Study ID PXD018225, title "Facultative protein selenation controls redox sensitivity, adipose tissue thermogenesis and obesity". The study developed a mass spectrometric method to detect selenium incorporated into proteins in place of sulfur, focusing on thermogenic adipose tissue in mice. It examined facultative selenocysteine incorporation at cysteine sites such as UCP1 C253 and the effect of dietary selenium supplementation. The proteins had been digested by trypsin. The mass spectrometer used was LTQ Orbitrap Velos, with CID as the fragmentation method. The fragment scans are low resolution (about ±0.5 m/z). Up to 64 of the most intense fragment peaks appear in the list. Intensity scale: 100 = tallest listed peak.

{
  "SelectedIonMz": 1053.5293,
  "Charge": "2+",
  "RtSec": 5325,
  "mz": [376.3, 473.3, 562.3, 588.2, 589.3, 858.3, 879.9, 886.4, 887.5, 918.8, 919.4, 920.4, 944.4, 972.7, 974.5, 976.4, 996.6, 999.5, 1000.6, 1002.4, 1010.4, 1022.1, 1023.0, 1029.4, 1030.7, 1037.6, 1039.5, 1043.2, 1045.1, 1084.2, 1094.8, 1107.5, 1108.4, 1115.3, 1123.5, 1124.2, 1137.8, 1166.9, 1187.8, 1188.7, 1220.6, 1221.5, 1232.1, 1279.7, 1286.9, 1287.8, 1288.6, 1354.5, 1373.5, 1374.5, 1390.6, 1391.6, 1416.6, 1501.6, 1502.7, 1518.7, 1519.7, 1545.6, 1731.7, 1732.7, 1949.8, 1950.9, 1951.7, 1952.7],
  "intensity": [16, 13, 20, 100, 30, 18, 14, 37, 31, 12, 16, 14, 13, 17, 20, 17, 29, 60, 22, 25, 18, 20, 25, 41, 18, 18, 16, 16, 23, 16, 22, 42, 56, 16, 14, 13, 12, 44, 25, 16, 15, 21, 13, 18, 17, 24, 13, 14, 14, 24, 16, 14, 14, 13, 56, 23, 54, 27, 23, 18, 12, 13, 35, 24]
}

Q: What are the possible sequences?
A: (tmt)-GWDQGLLGMC(nem)EGEK(tmt)
Certainty: 99%

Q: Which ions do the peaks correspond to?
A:
y1: 376.3
b2: 473.3
y3: 562.3
b3: 588.2
b3 isotope: 589.3
b6: 886.4
y5: 919.4
b7: 999.5
b7 isotope: 1000.6
b8-NH3: 1039.5
y7: 1107.5
y8: 1220.6
y10: 1390.6
y10 isotope: 1391.6
y11: 1518.7

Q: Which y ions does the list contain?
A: y1, y3, y5, y7, y8, y10 and y11.

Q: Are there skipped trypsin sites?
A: None were missed.

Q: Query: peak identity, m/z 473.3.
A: You are looking at b2 at m/z 473.3, which corresponds to the first 2 residues (GW), charge 1+.

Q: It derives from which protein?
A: Peptidyl-prolyl cis-trans isomerase FKBP2 (Fkbp2, P45878), residues 86 to 99.